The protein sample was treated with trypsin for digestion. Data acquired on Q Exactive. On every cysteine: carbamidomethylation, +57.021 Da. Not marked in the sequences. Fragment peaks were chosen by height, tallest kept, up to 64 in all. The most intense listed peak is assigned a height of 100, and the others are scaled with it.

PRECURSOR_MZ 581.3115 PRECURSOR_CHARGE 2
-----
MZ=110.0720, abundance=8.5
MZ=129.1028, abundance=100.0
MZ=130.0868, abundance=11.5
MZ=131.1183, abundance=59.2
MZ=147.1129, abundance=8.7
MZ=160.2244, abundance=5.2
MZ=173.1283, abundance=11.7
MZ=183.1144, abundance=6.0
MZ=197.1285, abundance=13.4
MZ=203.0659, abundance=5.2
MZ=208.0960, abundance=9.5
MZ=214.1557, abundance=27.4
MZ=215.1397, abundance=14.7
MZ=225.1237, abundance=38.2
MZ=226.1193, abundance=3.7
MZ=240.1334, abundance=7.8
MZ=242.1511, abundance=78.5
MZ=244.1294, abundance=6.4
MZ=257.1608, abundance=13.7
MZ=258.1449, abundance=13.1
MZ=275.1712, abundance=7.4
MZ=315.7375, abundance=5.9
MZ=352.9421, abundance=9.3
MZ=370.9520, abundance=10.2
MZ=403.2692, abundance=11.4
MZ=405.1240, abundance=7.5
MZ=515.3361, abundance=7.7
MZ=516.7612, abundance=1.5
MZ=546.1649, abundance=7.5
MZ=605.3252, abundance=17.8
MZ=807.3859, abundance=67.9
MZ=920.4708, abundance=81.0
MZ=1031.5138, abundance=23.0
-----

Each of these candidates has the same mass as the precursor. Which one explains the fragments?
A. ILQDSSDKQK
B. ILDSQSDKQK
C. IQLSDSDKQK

C = IQLSDSDKQK. The b and y ion matches total 5 for A, 4 for B and 7 for C.

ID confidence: 99%
Peak assignments: 129.1028 = y(1)-H2O; 920.4708 = y(8); 242.1511 = b(2); 807.3859 = y(7); 225.1237 = b(2)-NH3; 214.1557 = a(2); 1031.5138 = y(9)-NH3; 605.3252 = y(5); 257.1608 = y(2)-H2O; 258.1449 = y(2)-NH3; 130.0868 = y(1)-NH3; 403.2692 = y(3); 147.1129 = y(1); 405.1240 = internal-SDSD; 275.1712 = y(2); 244.1294 = internal-DK; 203.0659 = internal-SD